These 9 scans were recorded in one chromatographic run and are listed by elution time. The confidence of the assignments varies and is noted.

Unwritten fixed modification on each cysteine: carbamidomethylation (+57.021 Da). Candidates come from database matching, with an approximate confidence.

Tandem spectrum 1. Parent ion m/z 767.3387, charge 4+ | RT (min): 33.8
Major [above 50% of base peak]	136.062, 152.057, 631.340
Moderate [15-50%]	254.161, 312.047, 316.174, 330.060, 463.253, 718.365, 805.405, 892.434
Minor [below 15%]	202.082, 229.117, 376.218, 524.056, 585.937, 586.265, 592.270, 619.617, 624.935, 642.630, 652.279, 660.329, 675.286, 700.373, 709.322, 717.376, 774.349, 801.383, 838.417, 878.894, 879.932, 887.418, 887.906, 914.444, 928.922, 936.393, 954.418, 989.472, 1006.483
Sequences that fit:
1. RPTPTFHS[Phospho]S[Phospho]RTSLAGDTSNSSSPASTGAK as its M+1 isotope, outside chance
2. RPT[Phospho]PTFHS[Phospho]SRTSLAGDTSNSSSPASTGAK as its M+1 isotope, outside chance
3. RPT[Phospho]PTFHSS[Phospho]RTSLAGDTSNSSSPASTGAK as its M+1 isotope, outside chance
4. RPTPTFHS[Phospho]SRTS[Phospho]LAGDTSNSSSPASTGAK as its M+1 isotope, outside chance
Measured neutral mass: 3065.326 Da (M+1 peak)
Peak assignments (first sequence): 202.08 [internal SN]; 254.16 [b2]; 316.17 [y7++]; 376.22 [y4]; 463.25 [y5]; 586.27 [b15+++]; 631.34 [y7]; 675.29 [y15-NH3++]; 700.37 [b6]; 709.32 [b12-H3PO4++]; 718.37 [y8]; 801.38 [b14-H3PO4++]; 805.41 [y9]; 878.89 [b15++]; 887.42 [b16-H3PO4++]; 892.43 [y10]; 936.39 [b16++]; 989.47 [y11-NH3]; 1006.48 [y11]

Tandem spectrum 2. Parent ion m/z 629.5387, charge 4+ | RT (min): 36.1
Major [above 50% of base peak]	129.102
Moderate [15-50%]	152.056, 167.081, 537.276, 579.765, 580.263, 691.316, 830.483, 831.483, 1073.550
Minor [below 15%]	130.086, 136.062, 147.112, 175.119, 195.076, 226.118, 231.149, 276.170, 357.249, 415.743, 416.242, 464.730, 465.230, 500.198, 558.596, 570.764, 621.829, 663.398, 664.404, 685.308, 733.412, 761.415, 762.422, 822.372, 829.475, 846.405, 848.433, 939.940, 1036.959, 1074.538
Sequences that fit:
1. KFPSPPHSSN[Deamidated]GHS[Phospho]PQDTSTSPIK as its M+1 isotope, probable
Molecular formula: C105H161N30O40P
Measured neutral mass: 2514.126 Da (M+1 peak)
Peak assignments: 129.10 [y1-H2O]; 130.09 [y1-NH3]; 147.11 [y1]; 276.17 [b2]; 357.25 [y3]; 537.28 [y10++]; 733.41 [y7]; 848.43 [y8]; 1073.55 [y10]

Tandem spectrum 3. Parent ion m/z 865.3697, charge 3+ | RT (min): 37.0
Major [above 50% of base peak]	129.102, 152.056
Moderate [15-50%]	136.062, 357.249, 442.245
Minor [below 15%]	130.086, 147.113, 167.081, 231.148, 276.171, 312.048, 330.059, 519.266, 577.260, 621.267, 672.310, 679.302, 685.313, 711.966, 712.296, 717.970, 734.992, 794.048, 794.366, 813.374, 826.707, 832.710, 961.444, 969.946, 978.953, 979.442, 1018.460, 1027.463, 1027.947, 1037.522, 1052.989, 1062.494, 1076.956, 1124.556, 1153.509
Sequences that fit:
1. KFPS[Phospho]PPHSSN[Deamidated]GHSPQDTSTS[Phospho]PIK, probable
Molecular formula: C105H162N30O43P2
Measured neutral mass: 2593.087 Da
Peak assignments: 129.10 [y1-H2O]; 130.09 [y1-NH3]; 147.11 [y1]; 276.17 [b2]; 357.25 [y3]; 442.25 [b4-H3PO4]; 577.26 [y10++]; 621.27 [internal PPHSSN[Deamidated]]; 672.31 [b13-H3PO4++]; 712.30 [b13-H2O++]; 813.37 [y7]; 832.71 [parent-H3PO4+++]; 978.95 [y19-H3PO4++]; 1027.95 [y19++]; 1062.49 [b10-H3PO4]; 1153.51 [y10]

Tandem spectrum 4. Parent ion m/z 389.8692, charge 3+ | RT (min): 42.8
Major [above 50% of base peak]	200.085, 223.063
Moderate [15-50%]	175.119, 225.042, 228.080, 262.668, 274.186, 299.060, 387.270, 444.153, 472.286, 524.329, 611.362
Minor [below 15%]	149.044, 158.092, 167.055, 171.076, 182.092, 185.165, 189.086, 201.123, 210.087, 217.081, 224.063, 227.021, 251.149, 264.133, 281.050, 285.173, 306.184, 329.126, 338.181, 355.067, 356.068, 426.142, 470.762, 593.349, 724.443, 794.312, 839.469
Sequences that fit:
1. TVY[Phospho]ISLRHV, outside chance
2. TVY[Phospho]SILRHV, outside chance
Measured neutral mass: 1166.586 Da
Peak assignments (first sequence): 201.12 [b2]; 262.67 [y4++]; 306.18 [y5++]; 426.14 [b3-H2O]; 444.15 [b3]; 524.33 [y4]; 593.35 [y5-H2O]; 611.36 [y5]; 724.44 [y6]

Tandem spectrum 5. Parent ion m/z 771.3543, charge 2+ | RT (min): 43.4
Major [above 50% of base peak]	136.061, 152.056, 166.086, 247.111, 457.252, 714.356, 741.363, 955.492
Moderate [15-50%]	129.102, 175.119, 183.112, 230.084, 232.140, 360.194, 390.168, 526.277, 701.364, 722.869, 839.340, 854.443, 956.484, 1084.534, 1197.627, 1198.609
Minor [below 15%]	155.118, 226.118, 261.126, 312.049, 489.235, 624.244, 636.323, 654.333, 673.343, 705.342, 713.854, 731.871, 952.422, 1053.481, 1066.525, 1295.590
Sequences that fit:
1. VM[Oxidation]LETLSQS[Phospho]PQGR, secure
Molecular formula: C60H105N18O25PS
Measured neutral mass: 1540.694 Da
Peak assignments: 175.12 [y1]; 183.11 [b2-CH4SO]; 226.12 [internal PQ]; 232.14 [y2]; 247.11 [b2]; 261.13 [internal M[Oxidation]L]; 360.19 [b3]; 390.17 [internal M[Oxidation]LE]; 457.25 [y4]; 489.24 [b4]; 526.28 [y5-H3PO4]; 624.24 [y5]; 654.33 [y6-H3PO4]; 741.36 [y7-H3PO4]; 839.34 [y7]; 854.44 [y8-H3PO4]; 952.42 [y8]; 955.49 [y9-H3PO4]; 1053.48 [y9]; 1084.53 [b10-H3PO4]; 1197.63 [y11-H3PO4]; 1295.59 [y11]

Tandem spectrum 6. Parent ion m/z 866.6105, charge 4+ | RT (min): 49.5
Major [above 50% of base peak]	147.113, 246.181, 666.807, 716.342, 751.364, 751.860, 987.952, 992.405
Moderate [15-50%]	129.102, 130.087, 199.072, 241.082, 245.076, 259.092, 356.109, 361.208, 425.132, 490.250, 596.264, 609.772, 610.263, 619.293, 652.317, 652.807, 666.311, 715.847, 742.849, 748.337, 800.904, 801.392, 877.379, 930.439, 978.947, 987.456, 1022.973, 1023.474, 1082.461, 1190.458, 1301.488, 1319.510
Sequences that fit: none found
Measured neutral mass: 3462.413 Da

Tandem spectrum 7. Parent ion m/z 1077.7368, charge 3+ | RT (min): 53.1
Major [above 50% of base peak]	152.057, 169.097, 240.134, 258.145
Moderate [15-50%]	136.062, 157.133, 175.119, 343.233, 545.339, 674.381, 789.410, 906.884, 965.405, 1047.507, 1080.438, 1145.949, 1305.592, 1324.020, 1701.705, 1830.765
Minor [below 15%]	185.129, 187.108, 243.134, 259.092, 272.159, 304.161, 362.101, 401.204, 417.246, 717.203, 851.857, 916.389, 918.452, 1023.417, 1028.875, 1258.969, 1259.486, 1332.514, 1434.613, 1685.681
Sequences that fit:
1. VSALEEDMDDVES[Phospho]S[Phospho]EEEEEEDEKLER as its M+1 isotope, probable
Molecular formula: C122H194N30O66P2S
Measured neutral mass: 3230.189 Da (M+1 peak)
Peak assignments: 157.13 [internal AL-CO]; 169.10 [b2-H2O]; 175.12 [y1]; 185.13 [internal AL]; 187.11 [b2]; 240.13 [b3-H2O]; 243.13 [internal LE]; 258.15 [b3]; 259.09 [internal EE]; 272.16 [internal SAL]; 304.16 [y2]; 362.10 [internal DMD]; 401.20 [internal SALE]; 417.25 [y3]; 545.34 [y4]; 674.38 [y5]; 789.41 [y6]; 918.45 [y7]; 1305.59 [y10]; 1434.61 [y11]

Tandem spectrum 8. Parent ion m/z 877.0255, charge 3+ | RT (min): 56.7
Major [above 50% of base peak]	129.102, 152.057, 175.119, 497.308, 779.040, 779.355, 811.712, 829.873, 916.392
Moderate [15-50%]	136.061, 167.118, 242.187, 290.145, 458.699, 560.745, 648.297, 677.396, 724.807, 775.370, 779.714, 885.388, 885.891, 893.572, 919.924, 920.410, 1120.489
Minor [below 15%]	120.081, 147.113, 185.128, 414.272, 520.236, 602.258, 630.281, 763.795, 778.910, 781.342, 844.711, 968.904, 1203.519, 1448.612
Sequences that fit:
1. KLTAT[Phospho]PT[Phospho]PLGGMT[Phospho]GFHMQTEDR, probable
Molecular formula: C102H168N29O42P3S2
Measured neutral mass: 2628.055 Da
Peak assignments: 120.08 [F immonium]; 175.12 [y1]; 242.19 [b2]; 290.15 [y2]; 414.27 [b4]; 458.70 [y7++]; 497.31 [b5-H3PO4]; 520.24 [y4]; 560.75 [y9++]; 602.26 [y10-H3PO4++]; 630.28 [y5-H2O]; 648.30 [y5]; 724.81 [y13-H3PO4++]; 775.37 [b7-H3PO4]; 781.34 [y14-H3PO4++]; 829.87 [y15-H3PO4++]; 916.39 [y7]; 968.90 [y17-H3PO4++]; 1120.49 [y9]; 1203.52 [y10-H3PO4]; 1448.61 [y13-H3PO4]

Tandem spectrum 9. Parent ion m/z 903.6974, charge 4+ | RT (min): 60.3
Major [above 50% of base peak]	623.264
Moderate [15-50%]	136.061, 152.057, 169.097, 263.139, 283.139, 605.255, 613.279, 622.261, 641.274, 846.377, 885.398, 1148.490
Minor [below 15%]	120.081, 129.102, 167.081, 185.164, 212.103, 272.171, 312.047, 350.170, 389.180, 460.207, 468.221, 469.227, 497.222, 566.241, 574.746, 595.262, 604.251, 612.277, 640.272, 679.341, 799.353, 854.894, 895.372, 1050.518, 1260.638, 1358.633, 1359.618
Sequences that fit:
1. VIQAQTAFSANPANPAILSEASAPIPHDGNLY[Phospho]PR as its M+1 isotope, uncertain
Measured neutral mass: 3610.760 Da (M+1 peak)
Peak assignments: 120.08 [F immonium]; 185.16 [a2]; 272.17 [y2]; 566.24 [y9-NH3++]; 574.75 [y9++]; 799.35 [y6]; 1148.49 [y9]; 1358.63 [y11]

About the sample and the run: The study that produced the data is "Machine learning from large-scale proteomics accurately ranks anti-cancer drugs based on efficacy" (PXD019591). The material is from Homo sapiens. Proteolysis: trypsin. Mass spectrometer Q Exactive Plus, fragmentation HCD.